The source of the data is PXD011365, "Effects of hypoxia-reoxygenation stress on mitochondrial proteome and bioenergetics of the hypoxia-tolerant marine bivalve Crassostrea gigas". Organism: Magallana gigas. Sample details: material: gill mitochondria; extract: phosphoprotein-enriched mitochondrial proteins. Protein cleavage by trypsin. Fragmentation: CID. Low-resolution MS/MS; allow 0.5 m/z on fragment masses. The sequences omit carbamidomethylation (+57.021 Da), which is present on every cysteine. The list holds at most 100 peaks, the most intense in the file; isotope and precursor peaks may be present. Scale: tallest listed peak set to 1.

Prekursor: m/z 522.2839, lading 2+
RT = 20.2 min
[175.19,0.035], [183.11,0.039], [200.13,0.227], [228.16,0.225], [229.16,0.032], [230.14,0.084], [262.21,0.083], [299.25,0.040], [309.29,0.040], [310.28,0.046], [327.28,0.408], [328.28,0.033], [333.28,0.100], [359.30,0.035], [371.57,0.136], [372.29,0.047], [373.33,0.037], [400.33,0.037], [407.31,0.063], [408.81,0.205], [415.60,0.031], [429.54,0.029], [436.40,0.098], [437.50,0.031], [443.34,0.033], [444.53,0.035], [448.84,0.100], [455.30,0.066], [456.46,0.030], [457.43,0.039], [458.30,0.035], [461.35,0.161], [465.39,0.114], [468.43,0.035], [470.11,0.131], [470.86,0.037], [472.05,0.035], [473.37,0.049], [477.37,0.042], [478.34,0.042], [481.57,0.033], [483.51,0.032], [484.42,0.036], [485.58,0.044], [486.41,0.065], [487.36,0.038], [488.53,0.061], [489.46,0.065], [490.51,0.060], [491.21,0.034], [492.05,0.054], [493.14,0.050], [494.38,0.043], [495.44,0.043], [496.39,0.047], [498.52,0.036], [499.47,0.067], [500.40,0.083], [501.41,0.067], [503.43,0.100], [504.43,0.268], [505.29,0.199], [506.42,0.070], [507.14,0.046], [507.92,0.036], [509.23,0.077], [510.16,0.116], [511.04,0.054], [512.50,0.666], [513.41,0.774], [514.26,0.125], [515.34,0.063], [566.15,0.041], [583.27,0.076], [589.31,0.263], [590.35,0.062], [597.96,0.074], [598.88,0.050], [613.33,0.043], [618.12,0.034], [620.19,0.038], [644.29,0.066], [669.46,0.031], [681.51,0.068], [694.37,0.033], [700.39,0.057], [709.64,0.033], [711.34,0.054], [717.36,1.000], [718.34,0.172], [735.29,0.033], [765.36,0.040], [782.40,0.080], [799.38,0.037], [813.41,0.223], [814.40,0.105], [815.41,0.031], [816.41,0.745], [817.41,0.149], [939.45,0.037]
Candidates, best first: {"NLVQQQASR": "99%"}
Mods: none | Calculated monoisotopic mass: 1042.5520 Da | Precursor mass error: +1.2 ppm | Share of listed intensity explained: 51% | Source protein: E3 ubiquitin-protein ligase NRDP1 (A0A8W8LHQ6) | Position in protein: 140-148 | Protein's organism: Magallana gigas | Measured neutral mass: 1042.553 Da | Residues whose order the peaks leave open: none
Marked peaks:
y6	717.36
precursor-H2O²⁺	513.41
y7	816.41
b3	327.28
y5	589.31
a2	200.13
b2	228.16
y7²⁺	408.81
y6 iso1	718.34
y4	461.35
y7 iso1	817.41
y8²⁺	465.39
y3	333.28
y2	262.21
b7	782.40
b5	583.27
b4	455.30
y5 iso1	590.35
y6-NH3	700.39
b6	711.34
b3-NH3	310.28
b3-H2O	309.29
a3	299.25
y7-NH3	799.38
y1	175.19
b6-NH3	694.37